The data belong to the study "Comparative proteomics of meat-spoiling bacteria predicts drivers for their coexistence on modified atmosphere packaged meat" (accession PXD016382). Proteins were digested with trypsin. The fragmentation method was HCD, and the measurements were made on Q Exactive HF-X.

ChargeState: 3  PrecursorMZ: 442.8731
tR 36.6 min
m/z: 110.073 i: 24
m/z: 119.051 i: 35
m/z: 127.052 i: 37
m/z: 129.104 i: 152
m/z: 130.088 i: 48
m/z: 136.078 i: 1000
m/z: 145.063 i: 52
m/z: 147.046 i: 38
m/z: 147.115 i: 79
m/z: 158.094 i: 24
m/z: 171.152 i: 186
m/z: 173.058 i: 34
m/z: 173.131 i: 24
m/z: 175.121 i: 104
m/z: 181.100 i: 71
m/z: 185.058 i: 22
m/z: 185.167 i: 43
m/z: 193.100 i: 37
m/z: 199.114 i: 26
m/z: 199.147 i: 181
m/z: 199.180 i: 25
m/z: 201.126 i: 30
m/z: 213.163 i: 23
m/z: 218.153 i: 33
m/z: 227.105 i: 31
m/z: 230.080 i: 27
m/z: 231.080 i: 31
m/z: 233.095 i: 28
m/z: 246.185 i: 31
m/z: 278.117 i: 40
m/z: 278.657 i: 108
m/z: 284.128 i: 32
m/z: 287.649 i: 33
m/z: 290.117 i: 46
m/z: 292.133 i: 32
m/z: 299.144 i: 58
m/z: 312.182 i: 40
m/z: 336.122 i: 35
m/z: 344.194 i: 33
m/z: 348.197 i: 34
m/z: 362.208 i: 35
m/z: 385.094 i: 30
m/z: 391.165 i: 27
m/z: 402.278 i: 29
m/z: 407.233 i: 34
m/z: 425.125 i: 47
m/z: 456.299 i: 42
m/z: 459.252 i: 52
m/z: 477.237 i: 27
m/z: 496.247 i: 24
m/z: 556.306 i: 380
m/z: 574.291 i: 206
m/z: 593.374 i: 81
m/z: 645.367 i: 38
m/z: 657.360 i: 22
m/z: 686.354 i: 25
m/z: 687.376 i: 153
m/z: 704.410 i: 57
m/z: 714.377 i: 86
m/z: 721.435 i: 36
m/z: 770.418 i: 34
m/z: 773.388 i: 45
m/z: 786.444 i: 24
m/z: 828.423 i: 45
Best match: DGYYNGTPFHR [near certain]
Modified residues: none; Backbone bonds with an ion: 9 of 10; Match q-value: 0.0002; Observed mass: 1325.597 Da; Residues whose order the peaks leave open: D1-G2
Peak annotations: 175.121 [y1]; 312.182 [y2]; 459.252 [y3]; 556.306 [y4]; 278.657 [y4++]; 657.360 [y5]; 714.377 [y6]; 828.423 [y7]; 496.247 [y8++]; 173.058 [b2]; 336.122 [b3]; 158.094 [y1-NH3]; 145.063 [a2]; 278.117 [YN internal]; 110.073 [imm H]; 136.078 [imm Y]